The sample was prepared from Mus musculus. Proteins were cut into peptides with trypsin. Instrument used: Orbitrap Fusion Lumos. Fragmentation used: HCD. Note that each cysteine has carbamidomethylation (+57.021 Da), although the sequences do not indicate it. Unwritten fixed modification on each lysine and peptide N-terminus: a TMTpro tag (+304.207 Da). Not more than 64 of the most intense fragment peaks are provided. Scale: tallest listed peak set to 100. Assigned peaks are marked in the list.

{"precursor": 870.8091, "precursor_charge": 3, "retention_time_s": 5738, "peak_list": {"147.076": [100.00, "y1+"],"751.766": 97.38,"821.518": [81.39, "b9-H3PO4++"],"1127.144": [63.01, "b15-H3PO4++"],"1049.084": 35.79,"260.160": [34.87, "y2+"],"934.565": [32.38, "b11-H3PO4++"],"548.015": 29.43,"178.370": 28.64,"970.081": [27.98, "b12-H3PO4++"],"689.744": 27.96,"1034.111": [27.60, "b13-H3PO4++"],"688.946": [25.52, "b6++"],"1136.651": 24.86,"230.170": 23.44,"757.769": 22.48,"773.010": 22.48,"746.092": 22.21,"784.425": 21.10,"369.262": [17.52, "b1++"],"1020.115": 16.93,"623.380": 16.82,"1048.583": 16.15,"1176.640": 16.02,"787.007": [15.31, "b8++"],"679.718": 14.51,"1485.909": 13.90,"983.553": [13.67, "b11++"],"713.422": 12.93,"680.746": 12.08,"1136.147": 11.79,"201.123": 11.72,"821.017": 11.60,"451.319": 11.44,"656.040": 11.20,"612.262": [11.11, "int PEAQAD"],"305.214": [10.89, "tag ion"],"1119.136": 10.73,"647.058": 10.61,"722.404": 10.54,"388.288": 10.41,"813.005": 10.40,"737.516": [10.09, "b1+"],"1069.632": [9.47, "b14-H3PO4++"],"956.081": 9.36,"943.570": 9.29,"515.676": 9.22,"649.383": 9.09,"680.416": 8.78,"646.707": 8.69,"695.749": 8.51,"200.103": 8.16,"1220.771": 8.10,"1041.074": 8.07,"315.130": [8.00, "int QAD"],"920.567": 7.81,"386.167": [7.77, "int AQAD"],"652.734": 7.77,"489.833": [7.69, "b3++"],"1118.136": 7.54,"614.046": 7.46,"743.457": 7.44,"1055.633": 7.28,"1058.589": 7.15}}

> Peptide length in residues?
A total of 17 residues.

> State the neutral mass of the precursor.
By the relation M = (m/z − 1.00728) × 3, M is 2609.405 Da.

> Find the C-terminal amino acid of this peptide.
Glutamine, i.e. Q.

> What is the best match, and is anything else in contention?
KLQLERPVS(ph)PEAQADLQ
Probability correct: 99%
Close rivals: none

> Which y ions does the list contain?
y1 and y2.

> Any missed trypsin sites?
No cut occurred after K1, so the count is 1.